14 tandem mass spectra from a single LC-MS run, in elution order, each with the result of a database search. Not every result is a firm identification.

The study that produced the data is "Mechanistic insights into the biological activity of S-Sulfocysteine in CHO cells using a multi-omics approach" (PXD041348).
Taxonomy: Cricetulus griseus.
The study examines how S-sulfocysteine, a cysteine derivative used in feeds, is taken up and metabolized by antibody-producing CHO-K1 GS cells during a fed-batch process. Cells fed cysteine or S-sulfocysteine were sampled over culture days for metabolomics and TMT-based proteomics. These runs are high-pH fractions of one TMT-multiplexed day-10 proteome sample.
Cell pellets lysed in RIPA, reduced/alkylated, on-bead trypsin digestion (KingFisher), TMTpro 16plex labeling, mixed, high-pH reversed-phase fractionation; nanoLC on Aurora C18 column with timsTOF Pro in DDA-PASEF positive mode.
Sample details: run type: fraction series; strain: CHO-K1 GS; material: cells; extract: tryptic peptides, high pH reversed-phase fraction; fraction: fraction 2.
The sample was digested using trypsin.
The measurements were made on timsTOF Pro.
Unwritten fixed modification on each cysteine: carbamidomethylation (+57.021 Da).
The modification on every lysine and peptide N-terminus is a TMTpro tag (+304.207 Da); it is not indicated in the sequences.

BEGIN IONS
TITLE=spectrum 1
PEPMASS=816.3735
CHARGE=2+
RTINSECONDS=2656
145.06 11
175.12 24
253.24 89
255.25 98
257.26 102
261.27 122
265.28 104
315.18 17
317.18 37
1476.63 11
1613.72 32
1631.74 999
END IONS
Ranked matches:
#1 SQSSWGCGESSR, toss-up
Fragment ions: 1631.74 (precursor); 175.12 (y1)

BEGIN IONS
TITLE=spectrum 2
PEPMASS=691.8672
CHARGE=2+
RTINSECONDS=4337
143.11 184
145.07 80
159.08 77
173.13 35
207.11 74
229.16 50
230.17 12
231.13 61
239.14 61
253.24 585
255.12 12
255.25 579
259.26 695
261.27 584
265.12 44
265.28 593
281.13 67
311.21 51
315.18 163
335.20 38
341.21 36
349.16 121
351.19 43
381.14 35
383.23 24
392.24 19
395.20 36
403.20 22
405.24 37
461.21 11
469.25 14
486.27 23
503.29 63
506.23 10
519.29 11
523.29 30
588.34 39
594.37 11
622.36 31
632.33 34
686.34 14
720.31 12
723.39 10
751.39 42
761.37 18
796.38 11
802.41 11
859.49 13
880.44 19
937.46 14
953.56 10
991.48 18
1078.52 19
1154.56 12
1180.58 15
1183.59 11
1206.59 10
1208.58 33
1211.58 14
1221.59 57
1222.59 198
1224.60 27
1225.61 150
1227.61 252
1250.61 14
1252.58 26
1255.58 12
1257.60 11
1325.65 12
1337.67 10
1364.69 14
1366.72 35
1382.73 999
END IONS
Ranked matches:
#1 SMVEEGTGLR, very likely
Mods: only the fixed ones; Molecular formula: C51[13C]7H100N14[15N]2O20S; Mass error: +0.2 ppm; Share of listed intensity explained: 19%; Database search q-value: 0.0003
Fragment ions: 1382.73 (precursor); 503.29 (y5); 751.39 (b4); 632.33 (y6); 622.36 (b3); 523.29 (b2); 486.27 (y5-NH3); 880.44 (b5); 392.24 (b1); 991.48 (y9); 761.37 (y7); 937.46 (b6); 594.37 (a3)

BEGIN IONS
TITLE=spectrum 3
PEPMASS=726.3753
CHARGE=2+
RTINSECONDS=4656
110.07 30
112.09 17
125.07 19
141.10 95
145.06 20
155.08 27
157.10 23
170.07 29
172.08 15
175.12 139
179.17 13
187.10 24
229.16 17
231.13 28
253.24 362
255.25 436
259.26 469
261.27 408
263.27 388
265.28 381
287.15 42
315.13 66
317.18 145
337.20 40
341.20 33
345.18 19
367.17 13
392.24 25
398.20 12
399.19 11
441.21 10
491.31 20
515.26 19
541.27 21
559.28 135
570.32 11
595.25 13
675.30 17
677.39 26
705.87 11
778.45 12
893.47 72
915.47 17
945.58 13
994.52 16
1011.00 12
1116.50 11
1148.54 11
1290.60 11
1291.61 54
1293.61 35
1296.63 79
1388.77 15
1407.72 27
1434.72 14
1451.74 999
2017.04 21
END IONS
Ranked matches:
#1 SVWTDTPADR, very likely
Mods: only the fixed ones; Molecular formula: C57[13C]7H99N15[15N]2O21; Mass error: -1.1 ppm; Share of listed intensity explained: 30%; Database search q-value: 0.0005; Organism: Cricetulus griseus
Fragment ions: 1451.74 (precursor); 175.12 (y1); 559.28 (y5); 893.47 (b5); 677.39 (b3); 392.24 (b1); 541.27 (y5-H2O); 491.31 (b2); 112.09 (imm R-NH3); 994.52 (b6); 778.45 (b4); 441.21 (y4-NH3)

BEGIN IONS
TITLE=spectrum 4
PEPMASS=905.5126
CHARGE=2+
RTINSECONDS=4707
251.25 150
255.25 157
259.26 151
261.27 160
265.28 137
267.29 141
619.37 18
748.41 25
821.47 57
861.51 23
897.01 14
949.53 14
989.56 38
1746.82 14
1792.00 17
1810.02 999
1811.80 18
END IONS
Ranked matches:
#1 NTVELQPESGK, very likely
Mods: only the fixed ones; Molecular formula: C66[13C]14H134N16[15N]4O26; Mass error: -1.3 ppm; Share of listed intensity explained: 56%; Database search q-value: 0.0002
Fragment ions: 1810.02 (precursor); 821.47 (y5); 989.56 (b6); 748.41 (b4); 861.51 (b5); 619.37 (b3); 949.53 (y6); 897.01 (precursor-NH3^2+)

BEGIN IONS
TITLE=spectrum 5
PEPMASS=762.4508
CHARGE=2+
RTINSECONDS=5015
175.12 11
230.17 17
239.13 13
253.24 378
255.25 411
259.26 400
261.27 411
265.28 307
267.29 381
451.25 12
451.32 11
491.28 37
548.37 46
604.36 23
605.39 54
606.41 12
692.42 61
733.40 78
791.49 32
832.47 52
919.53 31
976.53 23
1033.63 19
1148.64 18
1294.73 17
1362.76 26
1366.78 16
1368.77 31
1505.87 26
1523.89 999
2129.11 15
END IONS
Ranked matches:
#1 ADIEVSGPK, very likely
Mods: only the fixed ones; Molecular formula: C55[13C]14H116N12[15N]4O21; Mass error: +1.2 ppm; Share of listed intensity explained: 37%; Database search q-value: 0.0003
Fragment ions: 1523.89 (precursor); 733.40 (b4); 692.42 (y4); 605.39 (y3); 832.47 (b5); 548.37 (y2); 491.28 (b2); 791.49 (y5); 976.53 (b7); 604.36 (b3); 1033.63 (y7); 1148.64 (y8); 451.32 (y1)

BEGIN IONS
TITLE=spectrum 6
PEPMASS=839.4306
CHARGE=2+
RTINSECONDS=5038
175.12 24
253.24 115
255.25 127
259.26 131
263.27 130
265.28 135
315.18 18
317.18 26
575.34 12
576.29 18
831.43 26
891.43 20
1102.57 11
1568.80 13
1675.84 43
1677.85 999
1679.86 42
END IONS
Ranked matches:
#1 QAAPDSLDTWNR, very likely
Mods: only the fixed ones; Molecular formula: C66[13C]7H113N19[15N]2O24; Mass error: +1.4 ppm; Share of listed intensity explained: 56%; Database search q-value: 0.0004
Fragment ions: 1677.85 (precursor); 175.12 (y1); 891.43 (y7); 575.34 (b3); 1102.57 (b8)

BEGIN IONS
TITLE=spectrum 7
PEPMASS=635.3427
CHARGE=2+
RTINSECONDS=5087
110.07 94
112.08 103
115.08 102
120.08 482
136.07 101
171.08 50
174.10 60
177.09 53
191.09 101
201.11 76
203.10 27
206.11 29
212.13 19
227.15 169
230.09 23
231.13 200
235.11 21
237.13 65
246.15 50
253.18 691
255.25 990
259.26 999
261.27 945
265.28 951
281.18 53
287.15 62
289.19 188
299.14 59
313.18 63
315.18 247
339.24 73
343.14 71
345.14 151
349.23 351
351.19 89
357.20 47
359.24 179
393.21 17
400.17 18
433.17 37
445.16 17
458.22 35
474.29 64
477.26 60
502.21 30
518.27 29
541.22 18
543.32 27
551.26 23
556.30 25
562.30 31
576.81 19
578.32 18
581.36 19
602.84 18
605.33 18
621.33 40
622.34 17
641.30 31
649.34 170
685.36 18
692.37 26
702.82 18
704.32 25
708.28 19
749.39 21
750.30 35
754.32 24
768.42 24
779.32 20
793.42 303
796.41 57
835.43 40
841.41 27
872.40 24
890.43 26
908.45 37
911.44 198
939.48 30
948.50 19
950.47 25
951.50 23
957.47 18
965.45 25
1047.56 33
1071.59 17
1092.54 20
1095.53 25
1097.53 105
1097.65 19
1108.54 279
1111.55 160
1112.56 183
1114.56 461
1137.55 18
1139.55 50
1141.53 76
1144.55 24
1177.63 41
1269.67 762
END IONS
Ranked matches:
#1 GDTAFDLAR, very likely
Mods: only the fixed ones; Molecular formula: C49[13C]7H89N13[15N]2O18; Mass error: +1.8 ppm; Share of listed intensity explained: 21%; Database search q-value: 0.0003; Organism: Cricetulus griseus
Fragment ions: 1269.67 (precursor); 120.08 (imm F); 793.42 (y7); 911.44 (b6); 359.24 (y3); 649.34 (b4); 112.08 (imm R-NH3); 477.26 (b2); 796.41 (b5); 246.15 (y2); 621.33 (y5); 908.45 (y8); 890.43 (y8-H2O); 692.37 (y6); 768.42 (a5); 578.32 (b3)

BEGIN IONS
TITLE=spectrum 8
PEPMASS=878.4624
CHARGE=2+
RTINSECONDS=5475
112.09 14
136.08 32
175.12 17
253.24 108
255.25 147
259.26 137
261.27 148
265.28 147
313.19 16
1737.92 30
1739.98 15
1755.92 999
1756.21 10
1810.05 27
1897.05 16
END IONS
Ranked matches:
#1 TQYEQSLAELNR, toss-up
Fragment ions: 1755.92 (precursor); 175.12 (y1); 112.09 (imm R-NH3)

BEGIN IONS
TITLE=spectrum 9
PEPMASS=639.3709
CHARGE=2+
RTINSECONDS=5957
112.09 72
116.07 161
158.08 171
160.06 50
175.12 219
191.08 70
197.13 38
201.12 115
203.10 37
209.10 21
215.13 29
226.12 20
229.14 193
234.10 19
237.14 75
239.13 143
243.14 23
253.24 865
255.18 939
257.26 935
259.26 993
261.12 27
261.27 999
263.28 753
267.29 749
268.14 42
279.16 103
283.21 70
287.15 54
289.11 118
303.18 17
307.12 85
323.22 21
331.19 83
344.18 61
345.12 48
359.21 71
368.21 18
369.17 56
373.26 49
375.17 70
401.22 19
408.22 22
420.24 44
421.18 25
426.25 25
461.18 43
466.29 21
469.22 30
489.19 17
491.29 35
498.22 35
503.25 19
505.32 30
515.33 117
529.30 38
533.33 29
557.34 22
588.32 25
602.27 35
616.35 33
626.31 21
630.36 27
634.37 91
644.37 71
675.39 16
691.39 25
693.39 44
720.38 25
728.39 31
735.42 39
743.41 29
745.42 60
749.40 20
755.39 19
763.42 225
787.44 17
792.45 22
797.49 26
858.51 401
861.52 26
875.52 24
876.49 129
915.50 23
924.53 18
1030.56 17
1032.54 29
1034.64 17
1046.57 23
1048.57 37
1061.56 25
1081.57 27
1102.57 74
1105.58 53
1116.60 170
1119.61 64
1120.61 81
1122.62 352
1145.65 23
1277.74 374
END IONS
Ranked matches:
#1 DLTELVQR, very likely
Mods: only the fixed ones; Molecular formula: C49[13C]7H97N13[15N]2O18; Mass error: -3.1 ppm; Share of listed intensity explained: 12%; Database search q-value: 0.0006; Organism: Cricetulus griseus
Fragment ions: 1277.74 (precursor); 763.42 (b4); 175.12 (y1); 876.49 (b5); 515.33 (y4); 634.37 (b3); 644.37 (y5); 745.42 (y6); 420.24 (b1); 735.42 (a4); 728.39 (y6-NH3); 533.33 (b2); 630.36 (precursor-H2O^2+); 303.18 (y2)

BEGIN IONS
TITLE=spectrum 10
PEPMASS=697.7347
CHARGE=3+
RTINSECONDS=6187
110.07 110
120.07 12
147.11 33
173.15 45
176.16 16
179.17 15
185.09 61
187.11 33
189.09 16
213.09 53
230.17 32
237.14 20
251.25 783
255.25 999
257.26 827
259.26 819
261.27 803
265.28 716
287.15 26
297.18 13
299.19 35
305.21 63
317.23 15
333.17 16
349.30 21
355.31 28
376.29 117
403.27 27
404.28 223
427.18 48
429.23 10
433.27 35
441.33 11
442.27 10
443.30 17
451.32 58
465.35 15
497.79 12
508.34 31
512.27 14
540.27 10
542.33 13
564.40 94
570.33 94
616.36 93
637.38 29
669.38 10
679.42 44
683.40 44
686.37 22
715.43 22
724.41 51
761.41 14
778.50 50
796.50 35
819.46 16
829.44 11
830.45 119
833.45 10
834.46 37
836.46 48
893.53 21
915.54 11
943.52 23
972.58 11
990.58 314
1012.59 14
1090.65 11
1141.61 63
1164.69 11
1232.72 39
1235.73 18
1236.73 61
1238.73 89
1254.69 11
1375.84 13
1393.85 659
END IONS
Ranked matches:
#1 QHIISEELISEGK, very likely
Mods: only the fixed ones; Molecular formula: C80[13C]14H157N19[15N]4O29; Mass error: -2.2 ppm; Share of listed intensity explained: 7%; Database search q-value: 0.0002; Organism: Cricetulus griseus
Fragment ions: 110.07 (imm H); 570.33 (b2); 305.21 (whole tag); 1141.61 (b7); 451.32 (y1); 724.41 (y4); 433.27 (b1); 796.50 (b4); 508.34 (y2); 637.38 (y3); 542.33 (a2); 497.79 (b6-H2O^2+); 1254.69 (b8); 442.27 (b5^2+)
Probably mixed in: VPDVDIK [z=2] - 564.40 (y2); 616.36 (b3); 679.42 (y3); 715.43 (b4); 778.50 (y4); 830.45 (b5); 893.53 (y5); 990.58 (y6)

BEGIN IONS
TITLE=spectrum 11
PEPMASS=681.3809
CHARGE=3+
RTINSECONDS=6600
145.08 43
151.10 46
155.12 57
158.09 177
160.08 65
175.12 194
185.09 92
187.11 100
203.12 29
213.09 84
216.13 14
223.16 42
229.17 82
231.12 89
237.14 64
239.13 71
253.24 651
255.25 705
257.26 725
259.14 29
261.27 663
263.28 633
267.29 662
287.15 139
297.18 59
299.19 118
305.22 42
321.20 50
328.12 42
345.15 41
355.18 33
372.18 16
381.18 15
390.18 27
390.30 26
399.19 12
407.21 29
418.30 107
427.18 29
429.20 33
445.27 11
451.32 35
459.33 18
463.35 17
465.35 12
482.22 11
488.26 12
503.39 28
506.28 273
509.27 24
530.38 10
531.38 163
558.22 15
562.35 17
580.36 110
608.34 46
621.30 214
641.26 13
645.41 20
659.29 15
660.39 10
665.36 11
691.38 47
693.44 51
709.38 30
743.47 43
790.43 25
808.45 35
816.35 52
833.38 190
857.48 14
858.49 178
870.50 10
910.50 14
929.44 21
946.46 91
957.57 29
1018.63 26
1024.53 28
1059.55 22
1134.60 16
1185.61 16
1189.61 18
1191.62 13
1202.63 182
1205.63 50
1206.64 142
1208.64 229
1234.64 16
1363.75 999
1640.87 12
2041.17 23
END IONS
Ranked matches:
#1 GM(ox)VTVTDPDLIEK, very likely
Mods: oxidation on M2; Molecular formula: C77[13C]14H154N16[15N]4O29S; Mass error: -2.6 ppm; Share of listed intensity explained: 5%; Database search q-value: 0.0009
Fragment ions: 580.36 (y2); 693.44 (y3); 691.38 (b4-H2O); 608.34 (b3); 305.22 (whole tag); 451.32 (y1); 808.45 (b5); 709.38 (b4); 1024.53 (b7); 509.27 (b2); 562.35 (y2-H2O); 445.27 (b2-CH4SO)

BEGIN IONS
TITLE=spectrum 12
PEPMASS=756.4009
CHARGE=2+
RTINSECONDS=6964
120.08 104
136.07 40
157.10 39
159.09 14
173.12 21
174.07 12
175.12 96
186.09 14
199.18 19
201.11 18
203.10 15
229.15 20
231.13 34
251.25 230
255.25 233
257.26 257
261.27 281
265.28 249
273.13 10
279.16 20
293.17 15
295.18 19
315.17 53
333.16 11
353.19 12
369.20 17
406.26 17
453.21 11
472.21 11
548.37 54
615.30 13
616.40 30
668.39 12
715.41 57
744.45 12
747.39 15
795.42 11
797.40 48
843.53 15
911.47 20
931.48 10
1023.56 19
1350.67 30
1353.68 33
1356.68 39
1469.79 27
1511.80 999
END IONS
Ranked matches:
#1 EFTDLLAQDR, very likely
Mods: only the fixed ones; Molecular formula: C60[13C]7H107N15[15N]2O22; Mass error: -5.3 ppm; Share of listed intensity explained: 41%; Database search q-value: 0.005
Fragment ions: 1511.80 (precursor); 120.08 (imm F); 175.12 (y1); 715.41 (y6); 797.40 (b4); 1023.56 (b6); 406.26 (a1); 747.39 (precursor-H2O^2+); 472.21 (y4-NH3); 931.48 (y8)

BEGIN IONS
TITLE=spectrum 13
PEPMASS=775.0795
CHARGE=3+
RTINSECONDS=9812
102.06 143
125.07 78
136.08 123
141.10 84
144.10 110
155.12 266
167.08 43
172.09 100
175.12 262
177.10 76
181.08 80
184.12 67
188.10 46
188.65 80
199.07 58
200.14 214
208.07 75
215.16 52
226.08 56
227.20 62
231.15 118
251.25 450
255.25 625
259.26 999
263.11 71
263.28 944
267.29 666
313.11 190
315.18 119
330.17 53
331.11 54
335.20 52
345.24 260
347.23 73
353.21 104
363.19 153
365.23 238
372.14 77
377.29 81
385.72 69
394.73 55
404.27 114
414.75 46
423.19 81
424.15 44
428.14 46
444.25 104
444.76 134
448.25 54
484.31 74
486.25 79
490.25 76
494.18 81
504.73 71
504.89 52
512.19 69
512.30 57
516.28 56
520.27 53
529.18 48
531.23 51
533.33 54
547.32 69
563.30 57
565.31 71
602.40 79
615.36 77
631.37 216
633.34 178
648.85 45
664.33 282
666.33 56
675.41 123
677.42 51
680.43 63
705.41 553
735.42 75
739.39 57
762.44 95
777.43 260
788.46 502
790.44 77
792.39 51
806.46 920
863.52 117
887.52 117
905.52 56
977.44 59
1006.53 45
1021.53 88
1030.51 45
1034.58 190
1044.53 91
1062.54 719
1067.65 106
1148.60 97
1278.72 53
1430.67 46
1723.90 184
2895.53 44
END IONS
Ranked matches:
#1 VETATVENIGDLLSSSIDR, near certain
Mods: only the fixed ones; Molecular formula: C92[13C]7H168N24[15N]2O37; Mass error: -3.1 ppm; Share of listed intensity explained: 27%; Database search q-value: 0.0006; Organism: Cricetulus griseus
Fragment ions: 806.46 (b5); 1062.54 (y10); 705.41 (b4); 788.46 (b5-H2O); 664.33 (y6); 175.12 (y1); 1034.58 (b7); 102.06 (imm E); 887.52 (b6-H2O); 1148.60 (b8); 1044.53 (y10-H2O); 490.25 (y4); 905.52 (b6); 533.33 (b2); 330.17 (int TVE)

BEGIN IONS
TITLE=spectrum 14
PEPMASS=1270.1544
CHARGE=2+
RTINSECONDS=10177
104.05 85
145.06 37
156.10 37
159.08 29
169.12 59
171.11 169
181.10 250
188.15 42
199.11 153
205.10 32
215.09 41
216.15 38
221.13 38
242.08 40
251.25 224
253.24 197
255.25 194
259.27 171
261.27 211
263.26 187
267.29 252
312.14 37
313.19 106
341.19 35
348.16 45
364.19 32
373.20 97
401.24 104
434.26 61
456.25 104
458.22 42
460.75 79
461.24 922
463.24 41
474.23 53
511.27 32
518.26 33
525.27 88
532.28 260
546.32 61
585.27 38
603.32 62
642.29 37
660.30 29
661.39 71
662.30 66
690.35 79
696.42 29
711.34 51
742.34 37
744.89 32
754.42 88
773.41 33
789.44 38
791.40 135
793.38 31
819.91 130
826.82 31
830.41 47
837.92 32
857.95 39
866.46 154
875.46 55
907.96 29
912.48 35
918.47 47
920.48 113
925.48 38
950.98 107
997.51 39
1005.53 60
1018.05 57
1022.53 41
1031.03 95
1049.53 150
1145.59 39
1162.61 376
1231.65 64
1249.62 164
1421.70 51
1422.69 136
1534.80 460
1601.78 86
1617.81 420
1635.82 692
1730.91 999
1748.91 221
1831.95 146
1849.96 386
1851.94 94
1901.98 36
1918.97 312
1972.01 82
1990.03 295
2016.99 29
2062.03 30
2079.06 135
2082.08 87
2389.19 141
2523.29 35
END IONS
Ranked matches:
#1 EINQMEISGDITLTSAAPTMI, near certain
Mods: only the fixed ones; Molecular formula: C102[13C]7H184N24[15N]2O38S2; Mass error: +2.4 ppm; Share of listed intensity explained: 61%; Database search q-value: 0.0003
Fragment ions: 1730.91 (b13-H2O); 461.24 (y4); 1635.82 (b12); 1534.80 (b11); 1617.81 (b12-H2O); 1849.96 (b14); 1162.61 (b7); 1918.97 (b15-H2O); 1990.03 (b16-H2O); 532.28 (y5); 181.10 (int PT-H2O); 1748.91 (b13); 171.11 (int PT-CO); 1249.62 (b8); 199.11 (int PT); 1049.53 (b6); 1831.95 (b14-H2O); 791.40 (y8); 2079.06 (b17); 920.48 (b5); 104.05 (imm M); 690.35 (y7); 661.39 (b3); 1231.65 (b8-H2O); 603.32 (y6); 434.26 (b1); 1005.53 (y10); 1421.70 (b10); 1145.59 (b7-NH3); 789.44 (b4); 145.06 (int SG); 364.19 (y3); 2062.03 (b17-NH3); 159.08 (int SA)